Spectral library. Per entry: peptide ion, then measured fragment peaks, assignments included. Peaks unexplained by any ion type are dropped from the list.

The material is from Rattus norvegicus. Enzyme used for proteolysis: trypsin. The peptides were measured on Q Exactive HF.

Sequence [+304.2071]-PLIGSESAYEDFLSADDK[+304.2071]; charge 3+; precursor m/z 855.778
120.081; 48 imm. F
136.076; 58 imm. Y
201.123; 4 int(LS)
207.113; 6 int(AY-28)
235.108; 10 int(AY)
245.077; 6 int(ED)
263.103; 5 int(DF)
265.118; 6 int(YE-28)
293.113; 14 int(YE)
305.214; 14 intact tag
408.140; 31 int(YED)
451.320; 42 y1
479.177; 6 int(AYED)
487.356; 6 a2
515.351; 40 b2
566.346; 37 y2
600.440; 6 a3
628.435; 79 b3
681.374; 59 y3
685.457; 46 b4
744.493; 7 a5
752.411; 52 y4
754.478; 19 b5-18
772.489; 32 b5
839.442; 92 y5
883.520; 24 b6-18
901.531; 46 b6
952.527; 29 y6
970.552; 63 b7-18
988.563; 50 b7
1031.607; 7 a8
1041.590; 71 b8-18
1059.600; 100 b8
1099.596; 8 y7
1214.622; 8 y8
1222.664; 24 b9
1351.707; 12 b10
1448.725; 4 b11-18
1466.733; 37 b11
1613.802; 5 b12
Probability: 99%

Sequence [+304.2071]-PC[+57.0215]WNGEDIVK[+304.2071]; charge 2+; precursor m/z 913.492
305.214; 17 intact tag
451.320; 27 y1
534.303; 3 a2
550.388; 11 y2
562.297; 10 b2
663.473; 13 y3
720.381; 7 a3
748.377; 6 b3
778.499; 8 y4
862.419; 13 b4
904.487; 4 precursor-18(2+)
907.539; 2 y5
919.440; 3 b5
964.563; 11 y6
1048.484; 8 b6
1078.607; 10 y7
1146.484; 3 b7-17
1163.510; 31 b7
1264.684; 5 y8
1276.595; 15 b8
1375.663; 17 b9
1424.718; 3 y9
1825.972; 100 precursor
Probability: 99%